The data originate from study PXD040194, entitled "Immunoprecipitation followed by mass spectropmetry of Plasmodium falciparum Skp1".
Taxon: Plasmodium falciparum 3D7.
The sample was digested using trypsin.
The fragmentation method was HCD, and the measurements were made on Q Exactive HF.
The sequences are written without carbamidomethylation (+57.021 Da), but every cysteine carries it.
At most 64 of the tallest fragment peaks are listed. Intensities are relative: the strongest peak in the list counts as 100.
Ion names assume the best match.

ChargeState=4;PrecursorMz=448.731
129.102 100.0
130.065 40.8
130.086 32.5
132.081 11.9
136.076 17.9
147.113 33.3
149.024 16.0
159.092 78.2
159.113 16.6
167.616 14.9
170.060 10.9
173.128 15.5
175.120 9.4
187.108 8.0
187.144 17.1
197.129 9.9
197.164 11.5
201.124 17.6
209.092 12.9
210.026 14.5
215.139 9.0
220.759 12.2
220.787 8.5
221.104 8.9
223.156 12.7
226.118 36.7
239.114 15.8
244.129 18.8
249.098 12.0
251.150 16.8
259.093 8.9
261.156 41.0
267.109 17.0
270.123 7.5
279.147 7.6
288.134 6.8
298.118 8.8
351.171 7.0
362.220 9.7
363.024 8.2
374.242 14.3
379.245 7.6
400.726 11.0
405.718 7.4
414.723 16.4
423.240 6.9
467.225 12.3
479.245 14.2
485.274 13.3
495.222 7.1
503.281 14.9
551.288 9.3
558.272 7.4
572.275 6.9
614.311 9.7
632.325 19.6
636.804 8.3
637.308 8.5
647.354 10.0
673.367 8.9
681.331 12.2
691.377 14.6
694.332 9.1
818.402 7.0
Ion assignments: 147.11 y1 +K, 261.16 y2 +N, 374.24 y3 +L, 503.28 y4 +E, 632.33 y5 +E, 818.40 y6 +W, 379.25 b3 +KIH, 423.24 b7^2+, 129.10 y1-H2O, 130.09 y1-NH3, 244.13 y2-NH3, 485.27 y4-H2O, 614.31 y5-H2O, 362.22 b3-NH3, 691.38 b6-NH3, 414.72 b7-NH3^2+, 479.25 b8-NH3^2+, 572.28 b9-NH3^2+, 636.80 b10-NH3^2+, 467.23 int. HTVE, 495.22 int. VEHE, 159.09 Imm-W, 637.31 b10-NH3^2+ M+1
Call: KIHTVEHEWEELNK
Certainty: 99%
PTMs: none | Molecular formula: C80H122N22O25 | Calculated monoisotopic mass: 1790.8951 Da | Share of listed intensity explained: 49% | From protein: Heat shock protein 90 (PF3D7_0708400, Q8IC05) | Residues: 298-311 | Measured neutral mass: 1790.895 Da | Residues the ladder does not order: K1-H3, T4-H7